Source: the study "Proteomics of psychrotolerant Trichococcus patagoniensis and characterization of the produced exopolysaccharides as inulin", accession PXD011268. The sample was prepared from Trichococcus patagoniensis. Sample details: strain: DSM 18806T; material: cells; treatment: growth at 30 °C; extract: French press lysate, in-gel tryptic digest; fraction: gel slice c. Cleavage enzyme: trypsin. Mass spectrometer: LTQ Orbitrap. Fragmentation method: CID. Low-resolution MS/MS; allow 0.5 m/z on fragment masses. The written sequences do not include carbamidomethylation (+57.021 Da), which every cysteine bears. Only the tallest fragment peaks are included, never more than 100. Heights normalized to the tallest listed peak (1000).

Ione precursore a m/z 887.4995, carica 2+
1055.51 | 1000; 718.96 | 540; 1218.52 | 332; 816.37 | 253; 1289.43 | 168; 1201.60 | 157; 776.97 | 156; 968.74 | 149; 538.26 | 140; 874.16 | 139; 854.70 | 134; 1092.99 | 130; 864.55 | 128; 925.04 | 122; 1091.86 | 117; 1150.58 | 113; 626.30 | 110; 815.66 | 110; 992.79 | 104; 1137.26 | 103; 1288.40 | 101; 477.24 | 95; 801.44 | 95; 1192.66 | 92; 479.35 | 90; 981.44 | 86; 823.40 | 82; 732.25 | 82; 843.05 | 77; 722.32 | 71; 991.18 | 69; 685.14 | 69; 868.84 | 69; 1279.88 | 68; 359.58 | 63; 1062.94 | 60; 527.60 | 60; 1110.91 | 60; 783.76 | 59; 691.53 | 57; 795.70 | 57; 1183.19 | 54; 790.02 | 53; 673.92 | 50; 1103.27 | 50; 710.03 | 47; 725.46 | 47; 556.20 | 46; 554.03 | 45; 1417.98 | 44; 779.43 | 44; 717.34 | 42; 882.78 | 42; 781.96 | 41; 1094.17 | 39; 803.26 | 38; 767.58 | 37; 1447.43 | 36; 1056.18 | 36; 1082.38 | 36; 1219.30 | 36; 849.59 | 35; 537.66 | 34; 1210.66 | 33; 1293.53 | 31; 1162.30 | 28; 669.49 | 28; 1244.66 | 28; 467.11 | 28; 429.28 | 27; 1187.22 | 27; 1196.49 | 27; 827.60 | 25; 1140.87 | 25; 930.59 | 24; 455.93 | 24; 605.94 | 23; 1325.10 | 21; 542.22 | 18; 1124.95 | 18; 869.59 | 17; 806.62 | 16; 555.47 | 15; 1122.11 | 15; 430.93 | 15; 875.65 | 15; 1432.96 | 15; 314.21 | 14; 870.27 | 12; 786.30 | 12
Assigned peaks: 1055.51 = y9; 1218.52 = y10 +Y; 1289.43 = y11 +A; 556.20 = b5; 718.96 = b6 +Y; 816.37 = b7 +P; 1288.40 = b11; 1201.60 = y10-NH3; 467.11 = b4-H2O; 538.26 = b5-H2O
Call: EILEAYPELETLLLK
Certainty: 0.95
Share of listed intensity explained: 38%; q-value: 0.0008; Source protein: Osmoprotectant transport system substrate-binding protein (C8U37_106127, A0A2T5IMF5); Location: 252-266; Protein's organism: Trichococcus patagoniensis; Measured neutral mass: 1772.984 Da; Stretches of unproven order: E1-E4, E8-T11, L12-K15